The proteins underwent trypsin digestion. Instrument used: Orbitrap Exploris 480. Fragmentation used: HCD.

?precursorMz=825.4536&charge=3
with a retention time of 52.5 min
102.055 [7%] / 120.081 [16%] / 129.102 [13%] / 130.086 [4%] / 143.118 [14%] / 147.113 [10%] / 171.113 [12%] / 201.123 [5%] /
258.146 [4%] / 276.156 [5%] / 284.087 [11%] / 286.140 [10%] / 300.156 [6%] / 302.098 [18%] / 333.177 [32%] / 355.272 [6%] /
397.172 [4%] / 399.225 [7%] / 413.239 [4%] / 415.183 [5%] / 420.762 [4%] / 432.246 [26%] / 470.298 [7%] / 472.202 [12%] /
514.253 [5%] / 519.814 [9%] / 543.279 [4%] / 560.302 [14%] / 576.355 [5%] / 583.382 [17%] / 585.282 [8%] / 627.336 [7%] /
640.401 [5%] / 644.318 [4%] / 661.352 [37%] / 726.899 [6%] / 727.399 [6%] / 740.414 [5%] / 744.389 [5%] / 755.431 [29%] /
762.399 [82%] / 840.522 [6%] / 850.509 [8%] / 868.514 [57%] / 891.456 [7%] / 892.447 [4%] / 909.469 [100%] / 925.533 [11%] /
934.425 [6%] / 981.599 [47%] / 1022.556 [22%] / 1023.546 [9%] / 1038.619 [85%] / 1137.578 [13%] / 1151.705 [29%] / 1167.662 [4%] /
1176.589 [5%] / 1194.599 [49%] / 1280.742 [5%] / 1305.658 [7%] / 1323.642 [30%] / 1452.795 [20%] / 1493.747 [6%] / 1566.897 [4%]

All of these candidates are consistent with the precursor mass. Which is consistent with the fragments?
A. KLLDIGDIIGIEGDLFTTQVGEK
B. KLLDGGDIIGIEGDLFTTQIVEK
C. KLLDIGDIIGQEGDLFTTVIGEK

A

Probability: 0.99
Annotated peaks:
E immonium: 102.055
F immonium: 120.081
y1-18: 129.102
y1-17: 130.086
IG-28 internal: 143.118
y1: 147.113
IG internal: 171.113
y2-18: 258.146
y2: 276.156
EGD-18 internal: 284.087
DIG internal: 286.140
GIE internal: 300.156
EGD internal: 302.098
y3: 333.177
b3: 355.272
LDIG internal: 399.225
IGIE internal: 413.239
IEGD internal: 415.183
y4: 432.246
b4: 470.298
b10^2+: 519.814
y5-17: 543.279
y5: 560.302
b11^2+: 576.355
b5: 583.382
b6: 640.401
y6-17: 644.318
y6: 661.352
b14^2+: 726.899
b14^2+ isotope: 727.399
y7-18: 744.389
b7: 755.431
y7: 762.399
a8: 840.522
b8-18: 850.509
b8: 868.514
y8-18: 891.456
y8-17: 892.447
y8: 909.469
b9: 981.599
y9: 1022.556
b10: 1038.619
y10: 1137.578
b11: 1151.705
y11-18: 1176.589
y11: 1194.599
b12: 1280.742
y12: 1323.642
b14: 1452.795
y14: 1493.747